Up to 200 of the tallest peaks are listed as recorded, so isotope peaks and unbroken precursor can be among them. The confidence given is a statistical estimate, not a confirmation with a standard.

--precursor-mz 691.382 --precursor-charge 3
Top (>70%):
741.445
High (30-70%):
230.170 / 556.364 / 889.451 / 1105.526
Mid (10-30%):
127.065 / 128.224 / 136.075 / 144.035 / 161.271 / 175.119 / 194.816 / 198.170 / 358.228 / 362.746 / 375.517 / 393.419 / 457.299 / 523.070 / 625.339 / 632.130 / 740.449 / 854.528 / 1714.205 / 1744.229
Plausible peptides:
1. (tmt)-QVVQGLLSETYLEAHR: high, 99%
Mods: a TMT 6/10/11-plex tag on the N-terminus
Calculated mass: 2071.1265 Da
Intensity explained: 67%
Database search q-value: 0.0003
Species: Homo sapiens
Measured neutral mass: 2071.124 Da
Residues whose order the peaks leave open: Q4-G5, S8-E9, T10-Y11, L12-H15
Peak identities:
136.08 → imm Y
175.12 → y1
230.17 → tag ion
358.23 → b1
457.30 → b2
556.36 → b3
625.34 → y5
741.45 → b5
854.53 → b6
889.45 → y7
1105.53 → y9

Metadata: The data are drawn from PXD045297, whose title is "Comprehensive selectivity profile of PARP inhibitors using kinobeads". organism=Homo sapiens. The sample: material: lysate mix of HEK293, K-562, HepG2 cells and placenta; method: kinobeads pull-down, TMT labelled. The protein sample was treated with trypsin for digestion.